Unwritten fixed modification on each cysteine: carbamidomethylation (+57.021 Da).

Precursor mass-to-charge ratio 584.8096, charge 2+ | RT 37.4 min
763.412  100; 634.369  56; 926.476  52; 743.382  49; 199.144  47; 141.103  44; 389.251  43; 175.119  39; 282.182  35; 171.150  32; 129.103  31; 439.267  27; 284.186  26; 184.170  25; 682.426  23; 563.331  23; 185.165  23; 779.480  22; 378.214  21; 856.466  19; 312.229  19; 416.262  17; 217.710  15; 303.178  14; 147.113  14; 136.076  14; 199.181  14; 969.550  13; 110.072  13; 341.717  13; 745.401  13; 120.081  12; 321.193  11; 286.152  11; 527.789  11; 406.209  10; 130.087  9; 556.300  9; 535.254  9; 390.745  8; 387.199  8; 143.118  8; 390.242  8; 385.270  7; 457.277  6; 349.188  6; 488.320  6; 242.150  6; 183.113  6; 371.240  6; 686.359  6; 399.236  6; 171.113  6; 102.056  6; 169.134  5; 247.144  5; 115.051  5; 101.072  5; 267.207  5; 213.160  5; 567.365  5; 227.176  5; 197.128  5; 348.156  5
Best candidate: K[GG]YEAFLQR
Assignment confidence: 99%
Other contenders: none close
Modified residues: a diglycine remnant of ubiquitin on K1 | Theoretical neutral mass: 1167.6037 Da | Bonds covered: 7 of 7 | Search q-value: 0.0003 | From protein: Unconventional myosin-Ic (MYO1C, O00159) | Location: 667-674 | Measured neutral mass: 1167.605 Da
Matched peaks: y1 = 175.119, y2 = 303.178, y3 = 416.262, y4 = 563.331, y5 = 634.369, y6 = 763.412, y7 = 926.476, b2 = 406.209, b3 = 535.254, y2-17 = 286.152, y3-17 = 399.236, y6-18 = 745.401, a2 = 378.214, internal EAF = 348.156, imm(Q) = 101.072, imm(E) = 102.056, imm(F) = 120.081, imm(Y) = 136.076

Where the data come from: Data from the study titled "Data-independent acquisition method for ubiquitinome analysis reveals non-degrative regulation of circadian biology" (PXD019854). The sample was sourced from Homo sapiens. Recorded for this sample: strain: U2OS; material: cells; treatment: MG132 (proteasome inhibitor); dose: 10 µM; time: 4 h; medium: DMEM with 10% fetal bovine serum; extract: diGly (K-ε-GG) antibody enrichment; fraction: pool P2. The protease here was trypsin. Measured on Q Exactive (HCD).